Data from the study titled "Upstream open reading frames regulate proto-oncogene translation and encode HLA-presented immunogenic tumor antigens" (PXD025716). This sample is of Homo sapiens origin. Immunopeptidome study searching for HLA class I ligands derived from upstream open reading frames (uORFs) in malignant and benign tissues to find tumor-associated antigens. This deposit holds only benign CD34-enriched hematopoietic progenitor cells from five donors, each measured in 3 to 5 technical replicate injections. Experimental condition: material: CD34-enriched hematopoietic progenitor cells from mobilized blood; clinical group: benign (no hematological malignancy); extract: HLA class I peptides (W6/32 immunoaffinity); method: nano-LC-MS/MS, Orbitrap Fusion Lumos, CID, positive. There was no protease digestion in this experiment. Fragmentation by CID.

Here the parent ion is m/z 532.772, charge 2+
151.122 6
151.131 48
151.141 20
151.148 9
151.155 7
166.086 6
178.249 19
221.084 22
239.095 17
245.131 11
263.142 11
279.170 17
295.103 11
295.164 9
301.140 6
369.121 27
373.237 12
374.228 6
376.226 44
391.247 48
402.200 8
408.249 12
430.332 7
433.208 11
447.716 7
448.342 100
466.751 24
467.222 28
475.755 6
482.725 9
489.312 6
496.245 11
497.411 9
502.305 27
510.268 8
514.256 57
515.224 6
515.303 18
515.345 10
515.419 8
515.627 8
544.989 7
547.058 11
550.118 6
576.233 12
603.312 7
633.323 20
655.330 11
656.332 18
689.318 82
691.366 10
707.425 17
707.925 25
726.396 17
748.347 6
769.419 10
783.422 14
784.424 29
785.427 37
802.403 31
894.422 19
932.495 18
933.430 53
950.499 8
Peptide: ALM[+15.9949]DEILML
Posterior probability: 0.75
Alternative assignments: none in contention
Measured neutral mass: 1063.529 Da
Interpreted peaks:
| m/z | ion |
|---|---|
| 689.32 | b6 |
| 933.43 | b8 |
| 376.23 | y3 |
| 802.40 | b7 |
| 576.23 | b5 |
| 263.14 | y2 |
| 245.13 | y2-H2O |
| 489.31 | y4 |